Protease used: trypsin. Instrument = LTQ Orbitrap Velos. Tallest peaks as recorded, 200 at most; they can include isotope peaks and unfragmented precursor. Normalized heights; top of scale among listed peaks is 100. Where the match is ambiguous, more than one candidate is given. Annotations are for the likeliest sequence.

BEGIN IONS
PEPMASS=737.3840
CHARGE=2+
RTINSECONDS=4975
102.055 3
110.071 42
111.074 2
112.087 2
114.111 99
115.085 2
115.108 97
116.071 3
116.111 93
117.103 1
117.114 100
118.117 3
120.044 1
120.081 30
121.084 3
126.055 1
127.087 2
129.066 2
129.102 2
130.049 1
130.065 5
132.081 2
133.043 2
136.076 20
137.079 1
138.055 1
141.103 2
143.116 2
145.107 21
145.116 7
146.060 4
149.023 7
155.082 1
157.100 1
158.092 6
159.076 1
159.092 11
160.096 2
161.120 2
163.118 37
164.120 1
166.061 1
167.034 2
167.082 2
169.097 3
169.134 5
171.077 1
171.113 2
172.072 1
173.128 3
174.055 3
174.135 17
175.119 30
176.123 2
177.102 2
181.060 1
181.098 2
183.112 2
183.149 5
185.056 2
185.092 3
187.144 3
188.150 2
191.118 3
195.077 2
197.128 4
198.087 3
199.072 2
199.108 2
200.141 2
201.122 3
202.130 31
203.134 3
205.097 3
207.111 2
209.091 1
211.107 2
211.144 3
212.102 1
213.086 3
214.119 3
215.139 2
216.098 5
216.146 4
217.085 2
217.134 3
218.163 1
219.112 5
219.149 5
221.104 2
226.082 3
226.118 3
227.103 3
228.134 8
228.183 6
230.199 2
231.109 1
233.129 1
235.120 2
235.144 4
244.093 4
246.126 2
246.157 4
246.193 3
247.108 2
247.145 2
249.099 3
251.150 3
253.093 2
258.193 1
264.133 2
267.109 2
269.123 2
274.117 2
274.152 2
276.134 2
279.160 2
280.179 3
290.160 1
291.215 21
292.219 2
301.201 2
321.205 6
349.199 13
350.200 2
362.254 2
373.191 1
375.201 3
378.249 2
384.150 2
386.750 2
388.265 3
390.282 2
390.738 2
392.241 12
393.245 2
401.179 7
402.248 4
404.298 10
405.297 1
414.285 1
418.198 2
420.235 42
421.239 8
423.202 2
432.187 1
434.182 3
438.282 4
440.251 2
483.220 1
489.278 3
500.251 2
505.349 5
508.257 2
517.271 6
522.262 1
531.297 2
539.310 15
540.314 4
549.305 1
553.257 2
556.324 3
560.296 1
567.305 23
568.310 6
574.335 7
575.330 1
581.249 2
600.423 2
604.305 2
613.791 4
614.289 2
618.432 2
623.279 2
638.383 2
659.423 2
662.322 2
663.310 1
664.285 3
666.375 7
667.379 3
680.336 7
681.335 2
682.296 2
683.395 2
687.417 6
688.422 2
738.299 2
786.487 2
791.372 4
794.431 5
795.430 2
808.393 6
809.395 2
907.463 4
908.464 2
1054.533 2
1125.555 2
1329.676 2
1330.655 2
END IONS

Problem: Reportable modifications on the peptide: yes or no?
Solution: Yes, it bears an iTRAQ 4-plex tag on the N-terminus.

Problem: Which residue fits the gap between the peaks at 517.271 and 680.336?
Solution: They sit 163.065 apart, and that matches tyrosine (Y) (residue mass 163.063).

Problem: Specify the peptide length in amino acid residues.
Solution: 11 amino acid residues.

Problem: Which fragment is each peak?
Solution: 175.119 is y(1) +R, 517.271 is y(4) +VNE, 680.336 is y(5) +Y, 808.393 is y(6) +Q, 907.463 is y(7) +V, 1054.533 is y(8) +F, 202.130 is b(1) +(+144.10)-G, 349.199 is b(2) +F, 420.235 is b(3) +A, 567.305 is b(4) +F, 666.375 is b(5) +V, 794.431 is b(6) +Q, 158.092 is y(1)-NH3, 401.179 is y(3)-NH3, 500.251 is y(4)-NH3, 662.322 is y(5)-H2O, 663.310 is y(5)-NH3, 791.372 is y(6)-NH3, 174.135 is a(1), 321.205 is a(2), 392.241 is a(3), 539.310 is a(4), 191.118 is internal FA-CO, 200.141 is internal VQ-CO, 214.119 is internal VN, 216.098 is internal NE-CO, 219.112 is internal FA, 219.149 is internal FV-CO, 226.082 is internal NE-H2O, 228.134 is internal VQ, 244.093 is internal NE, 247.145 is internal FV, 375.201 is internal FVQ, 102.055 is Imm-E, 112.087 is Imm-R-NH3, 120.081 is Imm-F, 136.076 is Imm-Y, 145.107 is whole tag, 114.111 is reporter, 115.108 is reporter, 116.111 is reporter, 117.103 is reporter, 117.114 is reporter, 118.117 is reporter M+1, 121.084 is Imm-F M+1, 137.079 is Imm-Y M+1, 176.123 is y(1) M+1, 203.134 is b(1) M+1, 350.200 is b(2) M+1, 393.245 is a(3) M+1, 421.239 is b(3) M+1, 540.314 is a(4) M+1, 568.310 is b(4) M+1, 667.379 is b(5) M+1, 681.335 is y(5) M+1, 795.430 is b(6) M+1, 809.395 is y(6) M+1, 908.464 is y(7) M+1

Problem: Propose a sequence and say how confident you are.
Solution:
#1 (+144.10)-GFAFVQYVNER - almost certain

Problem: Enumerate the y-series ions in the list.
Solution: y1, y4, y5, y6, y7 and y8.

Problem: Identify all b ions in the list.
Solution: b1, b2, b3, b4, b5 and b6.

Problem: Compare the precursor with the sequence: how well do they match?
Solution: Error in ppm: 0.0 (calculated m/z 737.3840).

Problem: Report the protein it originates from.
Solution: Heterogeneous nuclear ribonucleoproteins C1/C2 (HNRNPC, P07910), residues 51 to 61.